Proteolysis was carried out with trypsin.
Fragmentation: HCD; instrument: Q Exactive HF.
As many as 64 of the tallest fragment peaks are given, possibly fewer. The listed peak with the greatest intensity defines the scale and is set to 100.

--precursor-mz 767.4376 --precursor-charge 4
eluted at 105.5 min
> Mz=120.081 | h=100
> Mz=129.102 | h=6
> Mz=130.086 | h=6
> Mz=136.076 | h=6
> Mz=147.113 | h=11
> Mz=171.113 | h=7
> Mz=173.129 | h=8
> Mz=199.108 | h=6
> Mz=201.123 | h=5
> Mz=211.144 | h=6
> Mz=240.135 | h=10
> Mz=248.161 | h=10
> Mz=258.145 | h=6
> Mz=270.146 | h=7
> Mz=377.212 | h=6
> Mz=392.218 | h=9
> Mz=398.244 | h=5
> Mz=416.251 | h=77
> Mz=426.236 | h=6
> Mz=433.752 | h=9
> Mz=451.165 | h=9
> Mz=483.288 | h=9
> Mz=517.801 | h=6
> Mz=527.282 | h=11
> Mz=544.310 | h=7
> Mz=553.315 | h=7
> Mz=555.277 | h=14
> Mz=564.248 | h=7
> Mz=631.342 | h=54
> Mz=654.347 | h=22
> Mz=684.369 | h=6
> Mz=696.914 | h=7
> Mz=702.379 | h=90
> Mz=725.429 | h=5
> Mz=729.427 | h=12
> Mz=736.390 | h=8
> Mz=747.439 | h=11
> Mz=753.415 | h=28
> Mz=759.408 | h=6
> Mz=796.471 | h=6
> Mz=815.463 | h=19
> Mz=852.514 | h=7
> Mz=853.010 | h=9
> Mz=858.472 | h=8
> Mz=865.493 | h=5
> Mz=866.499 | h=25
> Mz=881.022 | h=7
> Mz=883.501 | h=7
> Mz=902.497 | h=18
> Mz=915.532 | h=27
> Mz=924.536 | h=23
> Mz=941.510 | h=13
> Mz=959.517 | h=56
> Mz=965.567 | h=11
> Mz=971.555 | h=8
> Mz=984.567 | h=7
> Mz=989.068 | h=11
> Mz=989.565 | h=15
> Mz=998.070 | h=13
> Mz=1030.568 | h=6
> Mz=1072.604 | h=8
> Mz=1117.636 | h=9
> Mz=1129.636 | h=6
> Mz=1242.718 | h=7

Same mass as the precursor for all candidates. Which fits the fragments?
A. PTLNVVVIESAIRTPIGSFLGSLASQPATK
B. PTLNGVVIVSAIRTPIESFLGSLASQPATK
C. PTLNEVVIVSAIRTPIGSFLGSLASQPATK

Option C. b and y ions with a match: 19 for A, 15 for B and 23 for C.

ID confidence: confident, 99%
Ions assigned:
120.081 immonium F
129.102 y(1)-H2O+
130.086 y(1)-NH3+
147.113 y(1)+
171.113 a(2)+
173.129 int SL-CO
199.108 b(2)+
201.123 int SL
211.144 int PI
240.135 int VSA-H2O
248.161 y(2)+
258.145 int VSA
270.146 int PAT
398.244 y(4)-H2O+
416.251 y(4)+
426.236 b(4)+
527.282 y(5)-NH3+
544.310 y(5)+
555.277 b(5)+
631.342 y(6)+
654.347 b(6)+
684.369 y(7)-H2O+
696.914 b(13)++
702.379 y(7)+
736.390 b(7)-NH3+
747.439 b(14)++
753.415 b(7)+
815.463 y(8)+
852.514 b(16)++
853.010 b(16)++ iso1
866.499 b(8)+
881.022 b(17)++
902.497 y(9)+
915.532 b(18)-H2O++
924.536 b(18)++
941.510 y(10)-H2O+
959.517 y(10)+
965.567 b(9)+
989.068 b(19)-H2O++
989.565 b(19)-H2O++ iso1
998.070 b(19)++
1072.604 y(11)+
1117.636 b(22)-H2O++